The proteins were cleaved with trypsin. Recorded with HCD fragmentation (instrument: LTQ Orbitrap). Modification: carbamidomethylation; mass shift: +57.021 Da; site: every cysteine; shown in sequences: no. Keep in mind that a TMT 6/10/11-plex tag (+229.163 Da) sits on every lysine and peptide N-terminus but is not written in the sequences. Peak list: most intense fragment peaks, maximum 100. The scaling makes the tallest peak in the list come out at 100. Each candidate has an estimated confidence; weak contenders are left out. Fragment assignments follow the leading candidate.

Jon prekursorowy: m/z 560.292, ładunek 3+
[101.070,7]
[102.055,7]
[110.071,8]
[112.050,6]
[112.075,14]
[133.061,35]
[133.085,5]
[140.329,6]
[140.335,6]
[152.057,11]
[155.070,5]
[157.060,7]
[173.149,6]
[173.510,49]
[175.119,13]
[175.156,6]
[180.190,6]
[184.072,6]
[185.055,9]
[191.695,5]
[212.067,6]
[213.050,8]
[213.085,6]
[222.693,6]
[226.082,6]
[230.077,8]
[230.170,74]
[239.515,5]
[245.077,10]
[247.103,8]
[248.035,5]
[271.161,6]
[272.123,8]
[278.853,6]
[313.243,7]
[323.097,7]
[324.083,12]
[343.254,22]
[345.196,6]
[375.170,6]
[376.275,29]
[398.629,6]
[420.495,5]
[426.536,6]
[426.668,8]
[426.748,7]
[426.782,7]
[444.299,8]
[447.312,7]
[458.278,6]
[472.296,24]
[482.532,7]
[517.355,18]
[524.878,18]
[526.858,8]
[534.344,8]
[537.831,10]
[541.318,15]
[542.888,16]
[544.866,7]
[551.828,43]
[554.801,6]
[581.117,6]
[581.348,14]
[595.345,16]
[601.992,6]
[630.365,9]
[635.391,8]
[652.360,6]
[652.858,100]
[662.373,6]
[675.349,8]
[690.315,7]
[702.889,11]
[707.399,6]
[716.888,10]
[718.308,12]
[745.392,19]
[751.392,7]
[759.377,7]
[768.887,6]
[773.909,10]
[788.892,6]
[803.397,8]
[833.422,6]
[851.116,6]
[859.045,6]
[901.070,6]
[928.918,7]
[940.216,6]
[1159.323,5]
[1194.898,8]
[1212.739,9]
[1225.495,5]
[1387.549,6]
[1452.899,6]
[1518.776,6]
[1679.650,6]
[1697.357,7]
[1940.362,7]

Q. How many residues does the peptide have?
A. The peptide has 11 residues.

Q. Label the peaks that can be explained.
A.
133.06: y(1) +N
247.10: y(2) +N
343.25: b(1) +L
472.30: b(2) +E
630.37: b(4) +SA
745.39: b(5) +D
551.83: b(6)++ +K
595.35: b(7)++ +S
652.86: b(8)++ +D
716.89: b(9)++ +Q
773.91: b(10)++ +N
230.08: y(2)-NH3
541.32: b(3)-H2O
444.30: a(2)
675.35: internal DKSD
101.07: imm. Q
102.06: imm. E
230.17: intact tag

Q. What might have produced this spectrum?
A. LESADKSDQNN (99%)

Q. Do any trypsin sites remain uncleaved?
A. missed=1; after K6.

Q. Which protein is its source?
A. THUMP domain-containing protein 1 (THUMPD1, Q9NXG2), residues 289 to 299.